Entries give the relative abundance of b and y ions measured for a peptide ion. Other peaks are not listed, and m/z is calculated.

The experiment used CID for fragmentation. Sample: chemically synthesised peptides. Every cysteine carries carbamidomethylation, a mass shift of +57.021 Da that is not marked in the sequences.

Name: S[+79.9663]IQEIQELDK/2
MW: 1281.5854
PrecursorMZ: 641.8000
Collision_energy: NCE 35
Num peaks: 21
262.140 31 y2
281.090 9 b2
316.666 1 y5(2+)
373.208 2 y6(2+)
375.224 19 y3
409.148 19 b3
437.729 1 y7(2+)
501.759 73 y8(2+)
504.266 68 y4
538.191 41 b4
558.301 4 y9(2+)
632.325 100 y5
651.275 21 b5
745.409 55 y6
779.333 11 b6
874.452 87 y7
908.376 8 b7
1002.510 46 y8
1021.460 10 b8
1115.594 2 y9
1136.487 12 b9

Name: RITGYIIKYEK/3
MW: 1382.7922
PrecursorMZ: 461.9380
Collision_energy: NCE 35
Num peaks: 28
135.600 5 b2(2+)
147.113 7 y1
270.192 2 b2
276.155 7 y2
284.160 4 y4(2+)
296.166 1 b5(2+)
340.703 28 y5(2+)
352.708 4 b6(2+)
371.240 3 b3
397.245 20 y6(2+)
409.250 5 b7(2+)
428.262 26 b4
439.219 48 y3
473.298 2 b8(2+)
478.776 4 y7(2+)
507.287 3 y8(2+)
554.829 16 b9(2+)
557.811 4 y9(2+)
567.314 47 y4
591.325 100 b5
614.353 13 y10(2+)
619.351 46 b10(2+)
680.398 68 y5
704.409 71 b6
793.482 10 y6
817.493 36 b7
945.588 4 b8
1114.614 1 y9

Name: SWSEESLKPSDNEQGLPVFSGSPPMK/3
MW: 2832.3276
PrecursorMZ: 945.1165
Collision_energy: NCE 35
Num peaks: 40
472.259 11 y4
523.771 9 y10(2+)
559.291 2 y5
580.313 2 y11(2+)
616.312 5 y6
619.236 2 b5
672.853 3 y13(2+)
703.344 8 y7
706.268 2 b6
737.374 1 y14(2+)
745.326 3 b13(2+)
794.395 1 y15(2+)
809.355 3 b14(2+)
819.352 8 b7
837.866 5 b15(2+)
850.413 17 y8
894.408 24 b16(2+)
895.425 7 y17(2+)
947.447 1 b8
992.468 4 b18(2+)
1007.999 6 y19(2+)
1046.534 100 y10
1064.541 3 y20(2+)
1066.003 3 b19(2+)
1108.057 3 y21(2+)
1109.519 4 b20(2+)
1131.532 1 b10
1159.618 3 y11
1172.578 8 y22(2+)
1181.545 14 b22(2+)
1216.639 10 y12
1237.099 1 y23(2+)
1246.559 2 b11
1280.615 8 y24(2+)
1344.118 1 b25(2+)
1344.698 5 y13
1489.644 2 b13
1617.703 1 b14
1787.808 7 b16
1789.843 2 y17

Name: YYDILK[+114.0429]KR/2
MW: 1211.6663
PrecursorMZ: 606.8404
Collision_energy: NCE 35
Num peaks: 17
175.119 4 y1
303.214 20 y2
327.134 20 b2
329.722 5 y4(2+)
386.264 37 y5(2+)
442.161 76 b3
443.777 74 y6(2+)
525.309 55 y7(2+)
545.352 70 y3
555.245 16 b4
658.436 100 y4
668.329 6 b5
771.520 51 y5
886.547 95 y6
910.467 13 b6
1038.562 5 b7
1049.610 3 y7

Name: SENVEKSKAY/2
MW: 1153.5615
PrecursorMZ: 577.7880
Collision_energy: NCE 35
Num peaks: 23
182.081 11 y1
217.082 20 b2
253.118 17 y2
331.125 23 b3
344.169 3 b6(2+)
363.195 2 y6(2+)
381.213 9 y3
412.729 45 y7(2+)
430.193 19 b4
451.733 16 b8(2+)
468.245 20 y4
469.751 64 y8(2+)
487.251 100 b9(2+)
534.272 6 y9(2+)
559.236 23 b5
596.340 27 y5
687.331 8 b6
725.383 67 y6
774.363 11 b7
824.451 19 y7
902.458 38 b8
938.494 23 y8
973.495 6 b9

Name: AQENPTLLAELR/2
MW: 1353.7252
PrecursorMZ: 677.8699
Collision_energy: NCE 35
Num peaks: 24
200.103 9 b2
288.203 12 y2
329.146 15 b3
408.253 3 y7(2+)
417.246 22 y3
443.188 26 b4
456.779 4 y8(2+)
488.283 46 y4
513.801 2 y9(2+)
540.241 8 b5
578.322 6 y10(2+)
601.367 47 y5
641.289 11 b6
642.351 8 y11(2+)
714.451 10 y6
754.373 17 b7
815.499 10 y7
867.457 33 b8
912.551 100 y8
938.494 15 b9
1026.594 46 y9
1067.537 12 b10
1155.637 60 y10
1180.621 6 b11

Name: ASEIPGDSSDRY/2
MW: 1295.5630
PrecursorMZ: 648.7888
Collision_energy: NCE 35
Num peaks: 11
288.119 12 b3
401.203 24 b4
448.691 7 y8(2+)
498.256 1 b5
505.233 3 y9(2+)
558.252 4 b11(2+)
569.754 2 y10(2+)
627.273 3 y5
799.322 3 y7
896.374 100 y8
1009.458 3 y9

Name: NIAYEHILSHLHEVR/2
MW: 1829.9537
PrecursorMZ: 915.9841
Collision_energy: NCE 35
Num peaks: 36
274.187 9 y2
299.171 3 b3
403.230 9 y3
462.235 4 b4
495.778 2 y8(2+)
540.289 28 y4
552.320 4 y9(2+)
589.801 3 b10(2+)
591.277 6 b5
620.849 25 y10(2+)
646.343 4 b11(2+)
653.373 28 y5
685.370 9 y11(2+)
714.873 2 b12(2+)
728.336 33 b6
766.902 31 y12(2+)
779.394 4 b13(2+)
790.432 40 y6
802.421 58 y13(2+)
828.928 3 b14(2+)
841.420 60 b7
858.963 18 y14(2+)
877.464 74 y7
954.504 42 b8
990.548 100 y8
1041.536 12 b9
1103.632 43 y9
1178.595 10 b10
1240.691 49 y10
1291.679 25 b11
1369.734 19 y11
1428.738 16 b12
1532.797 12 y12
1557.781 21 b13
1603.834 5 y13
1656.849 15 b14

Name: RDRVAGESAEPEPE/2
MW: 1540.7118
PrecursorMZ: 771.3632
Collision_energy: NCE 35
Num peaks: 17
245.113 10 y2
272.135 5 b2
392.707 4 b7(2+)
428.236 1 b3
436.223 2 b8(2+)
471.209 9 y4
527.305 4 b4
536.263 34 b10(2+)
584.789 8 b11(2+)
635.799 14 y12(2+)
649.310 100 b12(2+)
655.363 2 b6
697.837 6 b13(2+)
784.406 2 b7
942.475 4 b9
1071.518 13 b10
1270.591 10 y12

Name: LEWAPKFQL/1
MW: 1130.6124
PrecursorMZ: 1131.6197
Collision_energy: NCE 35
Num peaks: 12
407.229 2 y3
429.213 1 b3
500.250 4 b4
535.324 3 y4
597.303 2 b5
632.377 100 y5
703.414 15 y6
725.398 3 b6
872.466 36 b7
889.493 26 y7
1000.525 37 b8
1018.536 3 y8

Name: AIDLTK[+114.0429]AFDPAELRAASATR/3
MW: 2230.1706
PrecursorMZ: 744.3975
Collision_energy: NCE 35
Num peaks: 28
300.155 5 b3
413.239 2 b4
423.251 6 y8(2+)
487.769 2 b8(2+)
505.273 1 y5
514.287 4 b5
571.817 100 y11(2+)
576.310 3 y6
629.327 19 b11(2+)
693.849 2 b12(2+)
702.865 24 y13(2+)
732.411 6 y7
738.384 3 y14(2+)
756.425 3 b6
827.462 6 b7
828.441 3 b14(2+)
845.495 2 y8
859.453 32 y15(2+)
899.478 1 b16(2+)
909.977 13 y16(2+)
942.994 2 b17(2+)
966.518 4 y17(2+)
974.531 5 b8
978.513 2 b18(2+)
1024.032 5 y18(2+)
1029.037 1 b19(2+)
1089.557 10 b9
1142.628 3 y11